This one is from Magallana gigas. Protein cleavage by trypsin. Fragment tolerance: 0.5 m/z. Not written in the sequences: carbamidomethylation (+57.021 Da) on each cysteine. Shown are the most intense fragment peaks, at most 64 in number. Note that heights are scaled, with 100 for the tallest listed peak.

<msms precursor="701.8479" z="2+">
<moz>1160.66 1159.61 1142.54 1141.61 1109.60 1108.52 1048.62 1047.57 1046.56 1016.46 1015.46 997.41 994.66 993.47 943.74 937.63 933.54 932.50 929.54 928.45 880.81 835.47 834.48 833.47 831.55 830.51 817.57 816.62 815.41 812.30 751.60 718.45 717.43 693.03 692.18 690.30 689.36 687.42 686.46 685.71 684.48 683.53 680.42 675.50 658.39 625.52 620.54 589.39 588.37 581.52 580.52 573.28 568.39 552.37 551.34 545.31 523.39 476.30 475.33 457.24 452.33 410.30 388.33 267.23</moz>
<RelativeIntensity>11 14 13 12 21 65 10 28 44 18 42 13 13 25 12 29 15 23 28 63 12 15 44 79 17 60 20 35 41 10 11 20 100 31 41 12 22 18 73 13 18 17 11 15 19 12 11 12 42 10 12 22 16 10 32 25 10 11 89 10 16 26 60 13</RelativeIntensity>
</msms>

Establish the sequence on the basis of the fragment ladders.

For the precursor at m/z 701.8479 in charge state 2+, the neutral mass is 1401.681 Da.

y series, reading in from the C-terminus, initial value water plus a proton (19.018):
y ion 388.33: +369.31 = a gap of unknown composition
y ion 475.33: +87.00 = S
y ion 588.37: +113.04 = L/I
y ion 717.43: +129.06 = E
y ion 830.51: +113.08 = L/I
y ion 993.47: +162.96 = Y
y ion 1108.52: +115.05 = D
From the final y ion to the whole peptide (MH+): 294.17 = possibly F + F, or F + M(+15.99), or M + Y, or M(+15.99) + M(+15.99) (order not shown)

b ladder, read from the N-terminal end, beginning with a proton (1.007):
b ion 410.30: +409.29 = a gap of unknown composition
b ion 573.28: +162.98 = Y
b ion 686.46: +113.18 = L/I
b ion 815.41: +128.95 = E
b ion 928.45: +113.04 = L/I
b ion 1015.46: +87.01 = S
From the final b ion to the full peptide (MH+, water subtracted): 369.22 = a gap of unknown composition

What the steps support is [294.17 Da]DYLELS[369.31 Da]; they leave the rest open. Mass does not tell L from I, so L stands for either.

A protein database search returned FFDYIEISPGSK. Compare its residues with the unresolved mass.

FF accounts for the 294.17 gap (calc. 294.137).
PGSK accounts for the 369.31 gap (calc. 369.201).
Calculated mass 1401.682 Da; observed 1401.681 Da.

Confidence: confident, 99%
Explained peaks: 717.43 y7 | 475.33 y5 | 686.46 b5 | 1108.52 y10 | 928.45 b7 | 388.33 y4 | 830.51 y8 | 1015.46 b8 | 588.37 y6 | 815.41 b6 | 929.54 b7 M+1 | 410.30 b3 | 545.31 a4 | 993.47 y9 | 573.28 b4 | 1109.60 y10 M+1 | 718.45 y7 M+1 | 658.39 a5 | 687.42 b5 M+1 | 1016.46 b8 M+1 | 831.55 y8 M+1 | 267.23 a2 | 997.41 b8-H2O | 994.66 y9 M+1 | 1141.61 a10 | 589.39 y6 M+1 | 476.30 y5 M+1 | 457.24 y5-H2O